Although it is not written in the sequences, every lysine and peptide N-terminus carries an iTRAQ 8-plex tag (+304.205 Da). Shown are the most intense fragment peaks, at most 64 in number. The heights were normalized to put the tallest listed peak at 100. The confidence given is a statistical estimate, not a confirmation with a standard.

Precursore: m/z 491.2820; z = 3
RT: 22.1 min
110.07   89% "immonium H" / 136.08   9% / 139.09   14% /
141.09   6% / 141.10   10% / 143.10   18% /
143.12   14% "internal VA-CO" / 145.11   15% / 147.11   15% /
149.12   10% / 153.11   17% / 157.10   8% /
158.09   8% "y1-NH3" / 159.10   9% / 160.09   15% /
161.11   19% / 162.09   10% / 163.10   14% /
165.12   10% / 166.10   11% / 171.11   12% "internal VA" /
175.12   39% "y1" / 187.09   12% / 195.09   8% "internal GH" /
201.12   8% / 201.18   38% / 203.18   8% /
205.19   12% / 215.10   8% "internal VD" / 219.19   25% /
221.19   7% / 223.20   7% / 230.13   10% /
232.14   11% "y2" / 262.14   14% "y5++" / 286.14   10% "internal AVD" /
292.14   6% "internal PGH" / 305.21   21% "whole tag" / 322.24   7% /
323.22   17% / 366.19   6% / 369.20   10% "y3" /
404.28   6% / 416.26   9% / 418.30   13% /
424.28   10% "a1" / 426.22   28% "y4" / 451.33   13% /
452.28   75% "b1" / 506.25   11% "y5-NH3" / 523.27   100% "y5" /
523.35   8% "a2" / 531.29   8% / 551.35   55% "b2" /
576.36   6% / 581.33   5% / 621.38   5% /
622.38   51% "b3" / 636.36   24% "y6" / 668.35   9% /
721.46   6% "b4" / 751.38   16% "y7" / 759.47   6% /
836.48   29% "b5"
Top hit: FVAVDLPGHGR
Assignment confidence: 99%
Precursor mass error: -0.6 ppm
Cleavages seen: 10 of 10
Precursor neutral mass: 1470.824 Da

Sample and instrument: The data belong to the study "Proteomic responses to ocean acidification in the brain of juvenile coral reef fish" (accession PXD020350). The sample was taken from Acanthochromis polyacanthus. The sample: material: whole brain; time: juvenile, 5 weeks old; extract: protein, tryptic peptides, SCX fractionated; mixed channels: control and elevated CO2 (short-term, long-term, inter-generational) for sensitive and tolerant parental phenotypes. Digestion enzyme: trypsin. MS used: Q Exactive HF.